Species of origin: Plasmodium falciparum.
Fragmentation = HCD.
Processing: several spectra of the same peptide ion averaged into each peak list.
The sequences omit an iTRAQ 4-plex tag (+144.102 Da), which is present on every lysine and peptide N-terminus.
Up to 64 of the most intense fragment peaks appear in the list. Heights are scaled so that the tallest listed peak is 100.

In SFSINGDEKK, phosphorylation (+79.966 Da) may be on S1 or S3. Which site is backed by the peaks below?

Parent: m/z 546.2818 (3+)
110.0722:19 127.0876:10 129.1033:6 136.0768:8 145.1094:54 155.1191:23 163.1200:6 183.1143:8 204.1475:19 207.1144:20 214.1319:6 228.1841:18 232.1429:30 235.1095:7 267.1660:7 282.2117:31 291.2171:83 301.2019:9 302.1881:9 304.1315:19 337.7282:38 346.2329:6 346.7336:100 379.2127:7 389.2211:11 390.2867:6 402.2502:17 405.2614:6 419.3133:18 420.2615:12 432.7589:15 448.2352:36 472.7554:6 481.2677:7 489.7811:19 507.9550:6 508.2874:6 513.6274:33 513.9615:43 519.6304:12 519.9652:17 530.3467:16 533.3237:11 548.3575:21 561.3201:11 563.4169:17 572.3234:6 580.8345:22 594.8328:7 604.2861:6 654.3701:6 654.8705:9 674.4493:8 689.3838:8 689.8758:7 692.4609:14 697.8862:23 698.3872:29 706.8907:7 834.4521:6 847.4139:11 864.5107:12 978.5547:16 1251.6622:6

Checked against b1 at 232.1429 and b2 at 379.2127: S3 fits, no fit for S1. SFS(+79.97)INGDEKK, modified at S3.

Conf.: near certain
Ions assigned: 346.7336: y3 2+, 291.2171: y1, 145.1094: whole tag, 513.9615: parent-H3PO4 3+ isotope, 337.7282: y3-H2O 2+, 448.2352: b3-H3PO4, 513.6274: parent-H3PO4 3+, 282.2117: y2 2+, 232.1429: b1, 580.8345: y8-H3PO4 2+, 204.1475: a1, 489.7811: y6 2+, 402.2502: internal EK, 563.4169: y2, 978.5547: y6, 432.7589: y5 2+, 692.4609: y3, 864.5107: y5, 561.3201: b4-H3PO4, 847.4139: b7-H3PO4, 654.8705: y9-H3PO4 2+ isotope, 674.4493: y3-H2O, 379.2127: b2, 481.2677: y6-NH3 2+, 654.3701: y9-H3PO4 2+